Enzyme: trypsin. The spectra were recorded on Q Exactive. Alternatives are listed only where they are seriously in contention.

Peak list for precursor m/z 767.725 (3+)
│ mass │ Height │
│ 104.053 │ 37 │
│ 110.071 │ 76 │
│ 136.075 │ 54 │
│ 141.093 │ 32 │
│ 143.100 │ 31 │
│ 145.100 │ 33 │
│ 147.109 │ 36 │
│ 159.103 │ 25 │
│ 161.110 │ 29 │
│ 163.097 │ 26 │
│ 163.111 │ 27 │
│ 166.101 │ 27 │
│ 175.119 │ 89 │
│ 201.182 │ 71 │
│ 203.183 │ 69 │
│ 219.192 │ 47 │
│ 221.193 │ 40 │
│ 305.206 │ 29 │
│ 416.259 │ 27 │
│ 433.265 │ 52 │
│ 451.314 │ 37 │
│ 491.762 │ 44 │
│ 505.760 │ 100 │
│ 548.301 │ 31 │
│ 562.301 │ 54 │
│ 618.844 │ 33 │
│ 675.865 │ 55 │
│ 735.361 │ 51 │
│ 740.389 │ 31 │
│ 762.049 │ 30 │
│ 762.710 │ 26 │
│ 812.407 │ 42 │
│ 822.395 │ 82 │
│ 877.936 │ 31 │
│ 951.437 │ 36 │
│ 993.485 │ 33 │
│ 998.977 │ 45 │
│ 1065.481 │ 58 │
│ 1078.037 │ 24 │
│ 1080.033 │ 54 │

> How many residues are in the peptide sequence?
Residues: 17.

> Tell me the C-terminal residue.
Arginine, written R.

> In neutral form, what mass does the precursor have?
Taking the proton mass 1.00728 off the m/z and then multiplying by 3 gives 2300.153 Da.

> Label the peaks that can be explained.
175.119 y1 +R, 416.259 y4 +AGI, 735.361 y7 +GMM, 822.395 y8 +S, 951.437 y9 +E, 1065.481 y10 +N, 433.265 b1 +[+304.2054]-Q, 505.760 b5++, 562.301 b6++ +L, 618.844 b7++ +L, 675.865 b8++ +N, 740.389 b9++ +E, 812.407 b11++ +SG, 877.936 b12++ +M, 993.485 b5-NH3, 998.977 b15-NH3++, 762.049 p-NH3+++, 104.053 imm M, 136.075 imm Y

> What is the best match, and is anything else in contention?
[+304.2054]-QYREELLNESGMMAGIR
ID confidence: high

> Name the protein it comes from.
28 kDa excretory/secretory protein (T4A_3044, A0A0V1EWH6), residues 144 to 160; the same sequence is also encoded elsewhere (other genes: 4).

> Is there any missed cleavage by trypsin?
1 missed, following R3.